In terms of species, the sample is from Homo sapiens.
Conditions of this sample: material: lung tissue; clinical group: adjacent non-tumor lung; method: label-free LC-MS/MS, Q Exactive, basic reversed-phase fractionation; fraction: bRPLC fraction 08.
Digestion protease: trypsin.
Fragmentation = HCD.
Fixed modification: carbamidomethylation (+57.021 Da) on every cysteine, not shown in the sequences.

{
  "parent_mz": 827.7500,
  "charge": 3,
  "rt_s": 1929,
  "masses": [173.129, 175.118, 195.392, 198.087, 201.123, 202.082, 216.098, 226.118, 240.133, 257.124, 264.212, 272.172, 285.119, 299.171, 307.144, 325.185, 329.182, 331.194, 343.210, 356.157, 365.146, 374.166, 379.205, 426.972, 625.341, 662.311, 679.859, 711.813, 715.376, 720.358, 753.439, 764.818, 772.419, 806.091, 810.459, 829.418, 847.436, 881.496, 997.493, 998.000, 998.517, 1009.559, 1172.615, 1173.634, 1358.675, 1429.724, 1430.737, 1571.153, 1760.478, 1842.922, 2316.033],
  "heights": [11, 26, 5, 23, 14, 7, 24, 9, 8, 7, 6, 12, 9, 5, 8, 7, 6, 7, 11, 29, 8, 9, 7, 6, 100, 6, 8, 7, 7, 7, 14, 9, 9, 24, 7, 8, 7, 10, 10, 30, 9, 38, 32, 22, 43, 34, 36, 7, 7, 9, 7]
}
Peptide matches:
1. [+42.0106]-ASQSVSSSYLAWYQQKPGQAPR: 90%
Molecular formula: C110H165N31O35; Precursor error: +7.9 ppm; Explained intensity: 55%; Cleavages seen: 10 of 21; From protein: Immunoglobulin kappa variable 3-20 (IGKV3-20, P01619); Order not fixed by the main ion series: A1-L10, P17-Q19
Identified fragments: 175.12: y1, 198.09: internal SQ-H2O, 216.10: internal SQ, 257.12: internal QQ, 272.17: y2, 343.21: y3, 625.34: y6, 679.86: y11++, 715.38: y12++, 753.44: y7, 881.50: y8, 1009.56: y9, 1172.62: y10, 1358.68: y11, 1429.72: y12, 1430.74: y12 M+1